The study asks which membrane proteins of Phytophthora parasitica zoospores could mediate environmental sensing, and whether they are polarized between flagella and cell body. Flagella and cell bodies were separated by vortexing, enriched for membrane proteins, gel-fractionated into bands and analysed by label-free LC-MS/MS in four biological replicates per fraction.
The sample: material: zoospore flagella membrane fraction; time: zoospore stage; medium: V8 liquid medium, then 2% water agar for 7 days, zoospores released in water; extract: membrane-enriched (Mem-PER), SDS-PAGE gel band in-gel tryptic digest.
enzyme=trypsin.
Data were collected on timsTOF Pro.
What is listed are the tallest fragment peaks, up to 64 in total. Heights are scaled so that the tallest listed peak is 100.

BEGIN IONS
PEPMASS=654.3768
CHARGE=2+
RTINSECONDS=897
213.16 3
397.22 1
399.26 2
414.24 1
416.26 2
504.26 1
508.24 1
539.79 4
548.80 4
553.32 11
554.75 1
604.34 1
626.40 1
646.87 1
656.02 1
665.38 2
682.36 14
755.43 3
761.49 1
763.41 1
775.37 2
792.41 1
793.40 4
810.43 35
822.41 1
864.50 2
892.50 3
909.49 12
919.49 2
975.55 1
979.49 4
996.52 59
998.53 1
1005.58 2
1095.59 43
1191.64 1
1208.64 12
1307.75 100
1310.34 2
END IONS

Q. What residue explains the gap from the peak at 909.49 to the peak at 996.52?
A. Gap of 87.03 observed, consistent with residue mass 87.03 for serine (S).

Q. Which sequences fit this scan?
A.
#1 VLVSVQEHIQR (prob. 0.99)

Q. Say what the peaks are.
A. 213.16 -> b2; 399.26 -> b4; 414.24 -> int(VSVQ); 416.26 -> y3; 539.79 -> y9-NH3(2+); 553.32 -> y4; 682.36 -> y5; 755.43 -> b7; 792.41 -> y6-H2O; 793.40 -> y6-NH3; 810.43 -> y6; 909.49 -> y7; 979.49 -> y8-NH3; 996.52 -> y8; 1005.58 -> b9; 1095.59 -> y9; 1191.64 -> y10-NH3; 1307.75 -> p